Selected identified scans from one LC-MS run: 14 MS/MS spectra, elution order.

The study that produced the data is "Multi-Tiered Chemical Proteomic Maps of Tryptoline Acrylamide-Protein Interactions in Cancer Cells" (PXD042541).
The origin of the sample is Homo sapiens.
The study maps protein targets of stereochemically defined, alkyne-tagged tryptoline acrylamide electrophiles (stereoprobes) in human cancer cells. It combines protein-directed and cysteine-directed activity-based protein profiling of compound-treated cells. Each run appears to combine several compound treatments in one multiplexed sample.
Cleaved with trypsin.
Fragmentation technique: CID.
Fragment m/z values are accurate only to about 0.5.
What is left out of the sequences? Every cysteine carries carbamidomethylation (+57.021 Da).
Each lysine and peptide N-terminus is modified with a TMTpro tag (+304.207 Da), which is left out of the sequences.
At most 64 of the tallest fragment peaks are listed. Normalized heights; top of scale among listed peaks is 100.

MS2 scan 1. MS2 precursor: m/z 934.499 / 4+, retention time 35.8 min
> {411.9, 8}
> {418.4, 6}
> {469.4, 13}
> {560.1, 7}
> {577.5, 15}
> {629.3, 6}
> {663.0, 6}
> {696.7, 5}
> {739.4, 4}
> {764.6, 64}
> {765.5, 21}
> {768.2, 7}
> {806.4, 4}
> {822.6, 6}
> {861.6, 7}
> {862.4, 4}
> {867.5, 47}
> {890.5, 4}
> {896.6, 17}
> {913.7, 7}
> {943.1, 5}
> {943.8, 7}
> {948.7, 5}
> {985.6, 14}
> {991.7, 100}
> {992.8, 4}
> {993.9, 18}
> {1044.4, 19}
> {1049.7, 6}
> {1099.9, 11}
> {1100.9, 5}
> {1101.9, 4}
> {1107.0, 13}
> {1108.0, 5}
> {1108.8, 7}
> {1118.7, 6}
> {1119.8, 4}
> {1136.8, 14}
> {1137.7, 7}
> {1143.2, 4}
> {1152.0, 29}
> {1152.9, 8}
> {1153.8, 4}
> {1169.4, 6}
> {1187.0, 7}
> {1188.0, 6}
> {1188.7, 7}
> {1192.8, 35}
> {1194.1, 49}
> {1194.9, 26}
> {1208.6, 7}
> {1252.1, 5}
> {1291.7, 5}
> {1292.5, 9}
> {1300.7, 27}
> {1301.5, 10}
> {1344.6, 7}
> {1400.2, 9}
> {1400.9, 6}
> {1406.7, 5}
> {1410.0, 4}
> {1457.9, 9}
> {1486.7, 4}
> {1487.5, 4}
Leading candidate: LSSGDPSTSPSLSQTTPSKDTDDQSRK (high)
Peaks accounted for: 822.6 = y(4)+, 411.9 = y(4)++, 469.4 = y(5)++, 577.5 = y(7)++, 943.1 = y(11)++, 993.9 = y(12)++, 1044.4 = y(13)++, 1152.0 = y(15)++, 1300.7 = y(18)++, 867.5 = y(18)+++, 418.4 = b(1)+, 764.6 = b(5)+, 861.6 = b(6)+, 1049.7 = b(8)+, 765.5 = b(5)+ isotope, 862.4 = b(6)+ isotope

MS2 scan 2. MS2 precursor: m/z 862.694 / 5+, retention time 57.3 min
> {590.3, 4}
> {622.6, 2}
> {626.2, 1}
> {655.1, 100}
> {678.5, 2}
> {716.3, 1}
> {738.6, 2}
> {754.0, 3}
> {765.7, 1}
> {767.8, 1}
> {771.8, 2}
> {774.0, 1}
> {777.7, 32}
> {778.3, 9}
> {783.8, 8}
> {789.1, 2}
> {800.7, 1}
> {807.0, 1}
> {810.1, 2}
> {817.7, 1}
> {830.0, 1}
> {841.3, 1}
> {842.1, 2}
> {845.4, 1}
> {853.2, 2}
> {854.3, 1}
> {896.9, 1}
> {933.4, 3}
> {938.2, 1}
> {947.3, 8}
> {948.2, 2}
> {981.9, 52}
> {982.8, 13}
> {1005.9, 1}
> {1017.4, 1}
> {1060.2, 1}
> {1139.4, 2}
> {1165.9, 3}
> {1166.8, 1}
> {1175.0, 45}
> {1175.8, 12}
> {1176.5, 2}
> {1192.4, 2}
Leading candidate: EEGKGPVAVTGASTPEGTAPPPPAAPAPPKGEK (fairly high)
Peaks accounted for: 933.4 = y(13)++, 981.9 = y(14)++, 738.6 = b(9)++, 947.3 = b(14)++, 1175.0 = b(19)++

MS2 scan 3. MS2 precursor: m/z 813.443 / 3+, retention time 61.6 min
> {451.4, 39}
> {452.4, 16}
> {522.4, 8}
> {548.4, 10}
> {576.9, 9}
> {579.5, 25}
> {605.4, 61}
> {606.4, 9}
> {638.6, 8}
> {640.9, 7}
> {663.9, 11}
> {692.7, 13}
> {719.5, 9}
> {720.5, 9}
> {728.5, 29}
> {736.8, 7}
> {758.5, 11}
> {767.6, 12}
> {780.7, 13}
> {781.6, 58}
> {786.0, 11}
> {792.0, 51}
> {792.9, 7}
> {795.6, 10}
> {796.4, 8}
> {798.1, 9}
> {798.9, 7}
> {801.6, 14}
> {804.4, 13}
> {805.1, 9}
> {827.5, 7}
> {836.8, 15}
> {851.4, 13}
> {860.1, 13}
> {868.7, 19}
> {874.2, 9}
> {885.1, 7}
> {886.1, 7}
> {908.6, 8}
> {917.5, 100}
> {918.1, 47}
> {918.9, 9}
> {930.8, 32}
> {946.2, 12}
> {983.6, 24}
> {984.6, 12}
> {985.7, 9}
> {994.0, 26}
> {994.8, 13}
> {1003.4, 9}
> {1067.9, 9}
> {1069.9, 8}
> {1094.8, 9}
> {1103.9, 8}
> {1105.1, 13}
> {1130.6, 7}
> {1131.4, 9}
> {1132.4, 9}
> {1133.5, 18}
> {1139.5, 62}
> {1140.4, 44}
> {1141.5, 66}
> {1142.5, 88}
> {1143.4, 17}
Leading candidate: FWETDESSKDGPK (high)
Peaks accounted for: 451.4 = y(1)+, 548.4 = y(2)+, 605.4 = y(3)+, 663.9 = y(7)++, 728.5 = y(8)++, 786.0 = y(9)++, 836.8 = y(10)++, 638.6 = b(2)+, 767.6 = b(3)+, 868.7 = b(4)+, 983.6 = b(5)+, 860.1 = b(9)++, 917.5 = b(10)++, 946.2 = b(11)++, 908.6 = b(10)-H2O++, 606.4 = y(3)+ isotope, 984.6 = b(5)+ isotope

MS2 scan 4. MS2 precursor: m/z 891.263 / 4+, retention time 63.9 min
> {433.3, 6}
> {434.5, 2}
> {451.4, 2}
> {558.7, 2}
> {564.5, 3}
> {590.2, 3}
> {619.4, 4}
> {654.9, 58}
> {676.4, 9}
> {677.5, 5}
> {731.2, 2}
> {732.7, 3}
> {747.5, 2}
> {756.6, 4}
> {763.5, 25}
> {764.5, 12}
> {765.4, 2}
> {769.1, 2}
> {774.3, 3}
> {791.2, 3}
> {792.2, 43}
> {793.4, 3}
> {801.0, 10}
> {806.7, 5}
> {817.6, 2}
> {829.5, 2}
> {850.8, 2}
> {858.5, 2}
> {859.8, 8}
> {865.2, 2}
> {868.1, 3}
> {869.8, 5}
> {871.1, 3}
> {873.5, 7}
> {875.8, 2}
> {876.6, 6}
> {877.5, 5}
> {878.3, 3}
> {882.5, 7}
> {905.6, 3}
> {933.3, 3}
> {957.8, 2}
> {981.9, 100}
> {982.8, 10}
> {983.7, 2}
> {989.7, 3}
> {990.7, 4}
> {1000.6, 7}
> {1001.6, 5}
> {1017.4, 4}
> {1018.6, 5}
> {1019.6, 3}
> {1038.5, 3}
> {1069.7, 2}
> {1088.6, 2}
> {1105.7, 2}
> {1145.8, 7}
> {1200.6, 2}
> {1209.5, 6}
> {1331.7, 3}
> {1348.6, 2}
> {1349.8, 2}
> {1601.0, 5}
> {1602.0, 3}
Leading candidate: GPVAVTGASTPEGTAPPPPAAPAPPKGEK (fairly high)
Peaks accounted for: 451.4 = y(1)+, 1069.7 = y(4)+, 981.9 = y(14)++, 654.9 = y(14)+++, 1017.4 = y(15)++, 829.5 = b(6)+, 957.8 = b(8)+, 1145.8 = b(10)+, 801.0 = b(15)++, 433.3 = y(1)-H2O+, 619.4 = y(3)-H2O+, 792.2 = b(15)-H2O++, 434.5 = y(1)-H2O+ isotope

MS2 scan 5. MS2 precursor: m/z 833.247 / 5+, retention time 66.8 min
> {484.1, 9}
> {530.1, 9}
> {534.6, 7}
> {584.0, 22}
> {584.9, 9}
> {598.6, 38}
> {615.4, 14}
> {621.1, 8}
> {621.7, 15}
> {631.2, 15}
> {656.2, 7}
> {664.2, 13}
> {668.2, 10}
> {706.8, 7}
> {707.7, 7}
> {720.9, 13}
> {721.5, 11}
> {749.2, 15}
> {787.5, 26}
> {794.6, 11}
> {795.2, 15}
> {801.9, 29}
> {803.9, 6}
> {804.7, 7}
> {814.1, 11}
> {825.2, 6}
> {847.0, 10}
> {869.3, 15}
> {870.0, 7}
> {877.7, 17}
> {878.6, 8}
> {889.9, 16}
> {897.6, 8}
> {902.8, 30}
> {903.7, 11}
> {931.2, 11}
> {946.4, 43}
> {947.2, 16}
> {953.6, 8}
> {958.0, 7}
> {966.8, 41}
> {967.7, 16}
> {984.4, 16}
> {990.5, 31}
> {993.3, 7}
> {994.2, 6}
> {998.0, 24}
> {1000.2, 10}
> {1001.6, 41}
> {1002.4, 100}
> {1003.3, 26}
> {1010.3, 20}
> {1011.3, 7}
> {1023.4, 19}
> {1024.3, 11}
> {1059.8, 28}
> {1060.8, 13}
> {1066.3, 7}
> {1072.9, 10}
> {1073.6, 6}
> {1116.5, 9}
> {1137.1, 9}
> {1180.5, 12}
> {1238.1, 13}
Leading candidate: KTQTVCNFTDGALVQHQEWDGKESTITR (high)
Peaks accounted for: 598.6 = y(8)++, 656.2 = y(9)++, 749.2 = y(10)++, 877.7 = y(12)++, 1010.3 = y(14)++, 1059.8 = y(15)++, 706.8 = y(15)+++, 1116.5 = y(16)++, 1180.5 = y(18)++, 1238.1 = y(19)++, 946.4 = y(22)+++, 1066.3 = y(25)+++, 484.1 = b(3)++, 534.6 = b(4)++, 584.0 = b(5)++, 664.2 = b(6)++, 720.9 = b(7)++, 794.6 = b(8)++, 931.2 = b(11)++, 1072.9 = b(14)++, 803.9 = b(16)+++, 966.8 = b(12)++ or b(3)+

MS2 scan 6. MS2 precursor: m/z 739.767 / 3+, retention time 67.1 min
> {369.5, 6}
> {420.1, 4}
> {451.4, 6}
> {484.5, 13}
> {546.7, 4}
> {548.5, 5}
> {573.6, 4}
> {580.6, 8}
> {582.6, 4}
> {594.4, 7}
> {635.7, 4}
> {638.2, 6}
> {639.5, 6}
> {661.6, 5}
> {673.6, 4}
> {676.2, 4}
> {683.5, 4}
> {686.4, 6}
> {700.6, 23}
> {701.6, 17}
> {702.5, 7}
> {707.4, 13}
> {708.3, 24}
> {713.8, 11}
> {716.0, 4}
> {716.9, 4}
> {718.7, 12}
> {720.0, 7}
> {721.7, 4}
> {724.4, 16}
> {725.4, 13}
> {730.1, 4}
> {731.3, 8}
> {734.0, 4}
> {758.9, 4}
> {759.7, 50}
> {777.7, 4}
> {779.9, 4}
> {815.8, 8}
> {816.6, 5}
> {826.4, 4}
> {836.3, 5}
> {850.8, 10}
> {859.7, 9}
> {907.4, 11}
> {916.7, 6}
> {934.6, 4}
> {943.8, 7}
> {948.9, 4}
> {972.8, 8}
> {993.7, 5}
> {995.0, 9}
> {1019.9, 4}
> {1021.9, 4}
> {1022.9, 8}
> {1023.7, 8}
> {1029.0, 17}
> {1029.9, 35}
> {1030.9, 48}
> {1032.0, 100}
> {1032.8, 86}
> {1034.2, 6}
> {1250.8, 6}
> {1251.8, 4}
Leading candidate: KTEGYSGADISIIVR (high)
Peaks accounted for: 700.6 = y(6)+, 815.8 = y(7)+, 943.8 = y(9)+, 1030.9 = y(10)+, 1250.8 = y(12)+, 484.5 = b(3)++, 759.7 = b(9)++, 859.7 = b(11)++, 972.8 = b(13)++, 850.8 = b(11)-H2O++, 907.4 = b(12)-H2O++, 816.6 = y(7)+ isotope, 1251.8 = y(12)+ isotope

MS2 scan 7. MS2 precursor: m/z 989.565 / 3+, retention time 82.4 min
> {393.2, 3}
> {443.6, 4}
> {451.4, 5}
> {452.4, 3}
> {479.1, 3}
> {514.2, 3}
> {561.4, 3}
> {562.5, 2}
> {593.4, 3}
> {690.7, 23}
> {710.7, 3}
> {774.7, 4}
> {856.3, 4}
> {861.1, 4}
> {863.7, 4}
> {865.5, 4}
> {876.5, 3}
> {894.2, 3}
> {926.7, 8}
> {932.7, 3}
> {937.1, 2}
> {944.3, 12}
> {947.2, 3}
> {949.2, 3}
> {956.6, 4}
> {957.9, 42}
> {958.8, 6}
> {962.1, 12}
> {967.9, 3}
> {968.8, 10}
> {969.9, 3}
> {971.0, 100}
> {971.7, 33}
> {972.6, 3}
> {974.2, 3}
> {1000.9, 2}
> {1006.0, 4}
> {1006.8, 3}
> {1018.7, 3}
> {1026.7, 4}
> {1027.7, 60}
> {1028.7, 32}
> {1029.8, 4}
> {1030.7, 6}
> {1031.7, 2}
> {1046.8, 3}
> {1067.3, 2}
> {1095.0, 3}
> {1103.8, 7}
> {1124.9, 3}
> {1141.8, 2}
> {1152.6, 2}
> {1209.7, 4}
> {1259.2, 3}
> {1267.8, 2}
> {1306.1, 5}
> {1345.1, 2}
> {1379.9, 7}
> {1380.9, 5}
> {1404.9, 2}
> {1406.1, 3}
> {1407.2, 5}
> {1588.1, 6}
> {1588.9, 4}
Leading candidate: GAPAAAAAAAPPPTPAPPPPPAPVAAAAPAR (fairly high)
Peaks accounted for: 1379.9 = y(15)+, 690.7 = y(15)++, 774.7 = y(17)++, 971.0 = y(21)++, 1267.8 = y(29)++, 956.6 = b(9)+, 1027.7 = b(10)+, 1124.9 = b(11)+, 1588.1 = b(16)+, 1028.7 = b(10)+ isotope, 1380.9 = y(15)+ isotope, 1588.9 = b(16)+ isotope

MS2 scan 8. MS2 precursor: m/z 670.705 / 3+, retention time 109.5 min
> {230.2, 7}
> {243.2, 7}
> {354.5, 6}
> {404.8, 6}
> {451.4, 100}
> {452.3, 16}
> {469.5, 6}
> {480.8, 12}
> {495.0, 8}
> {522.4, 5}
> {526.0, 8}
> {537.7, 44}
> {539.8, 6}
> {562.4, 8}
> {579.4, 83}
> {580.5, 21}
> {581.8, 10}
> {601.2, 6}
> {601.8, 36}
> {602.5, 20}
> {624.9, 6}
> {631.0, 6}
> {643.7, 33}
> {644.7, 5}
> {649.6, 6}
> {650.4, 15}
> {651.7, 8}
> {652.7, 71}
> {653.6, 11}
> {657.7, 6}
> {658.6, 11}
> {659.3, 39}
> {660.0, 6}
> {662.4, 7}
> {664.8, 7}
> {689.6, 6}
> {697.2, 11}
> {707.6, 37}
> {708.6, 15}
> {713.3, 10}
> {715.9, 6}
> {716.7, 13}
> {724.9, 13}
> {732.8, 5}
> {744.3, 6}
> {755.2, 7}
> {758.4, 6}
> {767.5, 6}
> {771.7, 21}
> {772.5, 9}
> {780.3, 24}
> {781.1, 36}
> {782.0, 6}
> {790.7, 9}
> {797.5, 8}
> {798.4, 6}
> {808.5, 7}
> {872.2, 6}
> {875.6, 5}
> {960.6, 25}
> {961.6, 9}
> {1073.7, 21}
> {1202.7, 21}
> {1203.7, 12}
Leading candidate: DVMFYLETQQK (high)
Peaks accounted for: 451.4 = y(1)+, 579.4 = y(2)+, 808.5 = y(4)+, 404.8 = y(4)++, 469.5 = y(5)++, 526.0 = y(6)++, 650.4 = b(3)+, 797.5 = b(4)+, 960.6 = b(5)+, 480.8 = b(5)++, 1073.7 = b(6)+, 537.7 = b(6)++, 1202.7 = b(7)+, 601.8 = b(7)++, 652.7 = b(8)++, 716.7 = b(9)++, 780.3 = b(10)++, 562.4 = y(2)-NH3+, 643.7 = b(8)-H2O++, 771.7 = b(10)-H2O++, 707.6 = y(3)+ or b(9)-H2O++, 664.8 = prec-H2O+++, 452.3 = y(1)+ isotope, 580.5 = y(2)+ isotope, 961.6 = b(5)+ isotope, 1203.7 = b(7)+ isotope

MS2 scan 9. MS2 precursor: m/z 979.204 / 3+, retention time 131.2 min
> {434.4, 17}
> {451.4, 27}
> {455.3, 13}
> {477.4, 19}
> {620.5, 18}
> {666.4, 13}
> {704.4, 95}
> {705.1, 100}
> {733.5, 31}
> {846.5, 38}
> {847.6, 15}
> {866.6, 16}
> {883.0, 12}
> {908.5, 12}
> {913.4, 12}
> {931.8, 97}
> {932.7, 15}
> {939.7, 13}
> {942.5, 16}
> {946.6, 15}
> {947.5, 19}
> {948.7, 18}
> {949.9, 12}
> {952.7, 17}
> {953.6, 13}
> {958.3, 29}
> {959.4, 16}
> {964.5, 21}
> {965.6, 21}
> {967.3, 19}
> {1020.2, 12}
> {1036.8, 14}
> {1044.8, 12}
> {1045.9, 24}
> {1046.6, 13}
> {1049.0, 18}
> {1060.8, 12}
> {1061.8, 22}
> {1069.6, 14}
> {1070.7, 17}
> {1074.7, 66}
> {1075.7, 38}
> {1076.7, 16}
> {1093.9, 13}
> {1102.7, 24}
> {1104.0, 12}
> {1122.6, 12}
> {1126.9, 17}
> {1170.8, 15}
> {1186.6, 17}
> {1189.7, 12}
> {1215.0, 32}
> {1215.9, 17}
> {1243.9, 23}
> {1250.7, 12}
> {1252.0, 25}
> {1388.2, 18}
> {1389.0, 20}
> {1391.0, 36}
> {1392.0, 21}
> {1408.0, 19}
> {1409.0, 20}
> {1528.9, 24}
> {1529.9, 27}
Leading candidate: EWLIEVPGNADPLEDQFAKR (fairly high)
Peaks accounted for: 953.6 = y(5)+, 477.4 = y(5)++, 1408.0 = y(9)+, 704.4 = y(9)++, 883.0 = y(13)++, 931.8 = y(14)++, 1045.9 = y(16)++, 1252.0 = y(19)++, 434.4 = b(1)+, 620.5 = b(2)+, 733.5 = b(3)+, 846.5 = b(4)+, 1074.7 = b(6)+, 1528.9 = b(11)+, 1036.8 = y(16)-H2O++, 847.6 = b(4)+ isotope, 1075.7 = b(6)+ isotope, 1409.0 = y(9)+ isotope, 1529.9 = b(11)+ isotope

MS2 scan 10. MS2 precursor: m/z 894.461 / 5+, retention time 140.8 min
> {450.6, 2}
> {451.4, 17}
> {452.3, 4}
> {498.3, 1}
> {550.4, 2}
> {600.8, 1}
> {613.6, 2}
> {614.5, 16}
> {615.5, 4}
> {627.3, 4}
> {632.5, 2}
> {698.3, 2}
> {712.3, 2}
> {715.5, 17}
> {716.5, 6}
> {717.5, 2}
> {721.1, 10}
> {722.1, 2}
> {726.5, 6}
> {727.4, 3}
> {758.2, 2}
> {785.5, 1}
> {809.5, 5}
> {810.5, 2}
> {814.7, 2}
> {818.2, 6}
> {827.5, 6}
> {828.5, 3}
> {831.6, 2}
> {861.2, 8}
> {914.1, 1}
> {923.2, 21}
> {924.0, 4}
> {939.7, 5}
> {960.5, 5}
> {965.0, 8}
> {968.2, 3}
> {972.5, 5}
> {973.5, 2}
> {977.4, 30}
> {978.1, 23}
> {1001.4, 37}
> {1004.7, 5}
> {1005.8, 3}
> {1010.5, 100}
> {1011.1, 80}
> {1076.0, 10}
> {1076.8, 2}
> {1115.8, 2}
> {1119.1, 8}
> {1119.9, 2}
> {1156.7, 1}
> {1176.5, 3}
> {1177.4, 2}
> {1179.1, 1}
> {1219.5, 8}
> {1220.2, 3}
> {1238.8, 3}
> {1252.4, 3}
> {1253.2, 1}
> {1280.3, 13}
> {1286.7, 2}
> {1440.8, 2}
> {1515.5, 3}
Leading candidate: GHGFITPADGGPDIFLHISDVEGEYVPVEGDEVTYK (fairly high)
Peaks accounted for: 451.4 = y(1)+, 614.5 = y(2)+, 715.5 = y(3)+, 814.7 = y(4)+, 1115.8 = y(7)+, 721.1 = y(10)++, 1119.1 = b(19)++, 861.2 = b(22)+++, 923.2 = b(24)+++, 977.4 = b(25)+++, 1010.5 = b(26)+++, 1076.0 = b(18)++ or b(28)+++, 452.3 = y(1)+ isotope, 615.5 = y(2)+ isotope, 716.5 = y(3)+ isotope

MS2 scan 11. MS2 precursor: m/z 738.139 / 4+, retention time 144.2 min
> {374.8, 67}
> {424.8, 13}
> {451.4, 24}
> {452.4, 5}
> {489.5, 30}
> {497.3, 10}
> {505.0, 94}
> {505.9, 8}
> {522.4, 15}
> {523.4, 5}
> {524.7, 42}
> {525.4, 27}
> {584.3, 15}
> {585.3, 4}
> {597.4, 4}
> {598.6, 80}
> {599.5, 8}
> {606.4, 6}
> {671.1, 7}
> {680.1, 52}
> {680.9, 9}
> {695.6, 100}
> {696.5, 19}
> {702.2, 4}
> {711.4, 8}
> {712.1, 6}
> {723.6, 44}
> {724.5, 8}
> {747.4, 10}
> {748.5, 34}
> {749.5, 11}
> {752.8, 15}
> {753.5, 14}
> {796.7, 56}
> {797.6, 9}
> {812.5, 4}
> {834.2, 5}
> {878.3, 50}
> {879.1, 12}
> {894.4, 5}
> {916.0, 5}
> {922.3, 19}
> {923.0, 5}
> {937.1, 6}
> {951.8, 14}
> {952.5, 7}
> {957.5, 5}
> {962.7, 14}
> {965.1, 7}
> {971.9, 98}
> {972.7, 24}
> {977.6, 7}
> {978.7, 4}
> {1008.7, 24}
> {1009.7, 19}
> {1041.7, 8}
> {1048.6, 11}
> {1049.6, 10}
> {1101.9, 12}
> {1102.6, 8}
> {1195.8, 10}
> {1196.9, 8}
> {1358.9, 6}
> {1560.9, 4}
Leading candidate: GPFELEAFYSDPQGVPYPEAK (high)
Peaks accounted for: 451.4 = y(1)+, 522.4 = y(2)+, 748.5 = y(4)+, 374.8 = y(4)++, 1008.7 = y(6)+, 505.0 = y(6)++, 695.6 = y(10)++, 752.8 = y(11)++, 796.7 = y(12)++, 878.3 = y(13)++, 951.8 = y(14)++, 606.4 = b(3)+, 424.8 = b(5)++, 977.6 = b(6)+, 489.5 = b(6)++, 1048.6 = b(7)+, 1195.8 = b(8)+, 598.6 = b(8)++, 1358.9 = b(9)+, 680.1 = b(9)++, 723.6 = b(10)++, 1560.9 = b(11)+, 922.3 = b(14)++, 971.9 = b(15)++, 1101.9 = b(17)++, 962.7 = b(15)-H2O++, 452.4 = y(1)+ isotope, 523.4 = y(2)+ isotope, 749.5 = y(4)+ isotope, 978.7 = b(6)+ isotope, 1009.7 = y(6)+ isotope, 1196.9 = b(8)+ isotope

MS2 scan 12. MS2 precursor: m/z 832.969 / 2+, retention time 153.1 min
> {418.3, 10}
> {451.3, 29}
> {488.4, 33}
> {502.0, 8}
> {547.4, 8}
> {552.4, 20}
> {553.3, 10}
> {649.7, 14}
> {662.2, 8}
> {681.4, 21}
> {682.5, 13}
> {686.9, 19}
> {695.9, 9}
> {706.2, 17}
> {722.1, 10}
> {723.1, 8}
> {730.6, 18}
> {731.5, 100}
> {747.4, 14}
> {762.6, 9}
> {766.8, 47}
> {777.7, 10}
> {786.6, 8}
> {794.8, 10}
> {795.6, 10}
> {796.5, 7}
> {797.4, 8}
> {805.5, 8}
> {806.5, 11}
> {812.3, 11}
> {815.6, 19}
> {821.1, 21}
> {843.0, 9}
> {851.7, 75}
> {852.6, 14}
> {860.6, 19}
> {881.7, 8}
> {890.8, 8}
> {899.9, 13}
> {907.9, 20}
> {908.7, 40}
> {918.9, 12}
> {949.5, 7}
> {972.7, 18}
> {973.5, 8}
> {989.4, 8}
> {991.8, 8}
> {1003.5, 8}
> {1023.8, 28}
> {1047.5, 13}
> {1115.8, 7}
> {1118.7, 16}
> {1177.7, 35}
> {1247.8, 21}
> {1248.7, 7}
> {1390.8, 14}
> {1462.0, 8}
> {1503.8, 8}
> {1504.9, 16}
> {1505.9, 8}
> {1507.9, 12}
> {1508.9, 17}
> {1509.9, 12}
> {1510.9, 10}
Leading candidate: LEEALMADILSR (high)
Peaks accounted for: 488.4 = y(4)+, 805.5 = y(7)+, 1118.7 = y(10)+, 1247.8 = y(11)+, 418.3 = b(1)+, 547.4 = b(2)+, 747.4 = b(4)+, 860.6 = b(5)+, 1177.7 = b(8)+, 1248.7 = y(11)+ isotope

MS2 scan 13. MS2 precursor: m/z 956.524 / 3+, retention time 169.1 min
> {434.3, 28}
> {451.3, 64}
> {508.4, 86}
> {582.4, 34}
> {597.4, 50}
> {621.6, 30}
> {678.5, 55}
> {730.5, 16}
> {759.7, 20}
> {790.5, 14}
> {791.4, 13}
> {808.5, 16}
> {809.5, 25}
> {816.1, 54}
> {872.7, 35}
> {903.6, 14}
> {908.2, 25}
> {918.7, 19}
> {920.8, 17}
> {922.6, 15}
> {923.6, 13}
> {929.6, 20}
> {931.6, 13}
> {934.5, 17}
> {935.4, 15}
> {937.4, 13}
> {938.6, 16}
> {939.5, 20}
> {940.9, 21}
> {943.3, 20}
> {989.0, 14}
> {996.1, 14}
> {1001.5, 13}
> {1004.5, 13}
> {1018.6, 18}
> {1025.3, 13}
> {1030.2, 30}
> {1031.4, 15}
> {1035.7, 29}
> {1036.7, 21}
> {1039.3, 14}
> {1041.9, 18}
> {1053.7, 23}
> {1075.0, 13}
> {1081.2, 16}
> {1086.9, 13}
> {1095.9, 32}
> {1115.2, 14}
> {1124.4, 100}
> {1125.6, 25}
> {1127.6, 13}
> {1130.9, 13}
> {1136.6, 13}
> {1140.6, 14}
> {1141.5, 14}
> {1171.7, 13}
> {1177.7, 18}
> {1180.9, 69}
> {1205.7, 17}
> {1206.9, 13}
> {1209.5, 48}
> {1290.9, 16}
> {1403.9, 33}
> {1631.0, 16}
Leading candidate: EYPNSGPQLLGGILADEMGLGK (high)
Peaks accounted for: 451.3 = y(1)+, 508.4 = y(2)+, 621.6 = y(3)+, 678.5 = y(4)+, 809.5 = y(5)+, 938.6 = y(6)+, 1053.7 = y(7)+, 1136.6 = y(20)++, 434.3 = b(1)+, 597.4 = b(2)+, 808.5 = b(4)+, 1177.7 = b(8)+, 1290.9 = b(9)+, 1403.9 = b(10)+, 759.7 = b(12)++, 1631.0 = b(13)+, 816.1 = b(13)++, 872.7 = b(14)++, 908.2 = b(15)++, 1030.2 = b(17)++, 1095.9 = b(18)++, 1124.4 = b(19)++, 1180.9 = b(20)++, 1209.5 = b(21)++, 790.5 = b(4)-H2O+, 934.5 = b(6)-H2O+, 1115.2 = b(19)-H2O++, 1171.7 = b(20)-H2O++

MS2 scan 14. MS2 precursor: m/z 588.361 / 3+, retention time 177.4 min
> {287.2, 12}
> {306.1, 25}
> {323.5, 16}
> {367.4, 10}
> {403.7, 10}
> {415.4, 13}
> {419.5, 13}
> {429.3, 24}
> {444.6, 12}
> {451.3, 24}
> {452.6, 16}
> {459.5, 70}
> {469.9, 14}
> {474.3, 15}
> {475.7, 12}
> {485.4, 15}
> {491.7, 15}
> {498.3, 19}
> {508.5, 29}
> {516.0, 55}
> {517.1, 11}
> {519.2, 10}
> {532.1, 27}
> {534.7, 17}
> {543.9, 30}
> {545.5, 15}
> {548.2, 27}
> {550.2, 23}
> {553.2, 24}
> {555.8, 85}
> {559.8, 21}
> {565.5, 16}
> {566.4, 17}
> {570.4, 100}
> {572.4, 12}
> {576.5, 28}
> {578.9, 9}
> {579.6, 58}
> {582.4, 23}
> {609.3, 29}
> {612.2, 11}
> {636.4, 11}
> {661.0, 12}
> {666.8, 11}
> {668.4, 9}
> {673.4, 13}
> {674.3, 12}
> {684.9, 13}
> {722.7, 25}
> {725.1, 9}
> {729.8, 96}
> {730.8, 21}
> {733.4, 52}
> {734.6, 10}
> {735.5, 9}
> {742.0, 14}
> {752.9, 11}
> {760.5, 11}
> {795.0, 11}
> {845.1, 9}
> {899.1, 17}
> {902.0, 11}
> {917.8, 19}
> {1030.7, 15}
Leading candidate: TLTLALIWQLMR (fairly high)
Peaks accounted for: 306.1 = y(2)+, 733.4 = y(5)+, 572.4 = y(9)++, 519.2 = b(2)+, 459.5 = b(6)++, 729.8 = b(10)++, 795.0 = b(11)++, 367.4 = y(5)++ or b(4)++, 516.0 = y(8)++ or b(7)++, 1030.7 = b(7)+ or y(8)+, 734.6 = y(5)+ isotope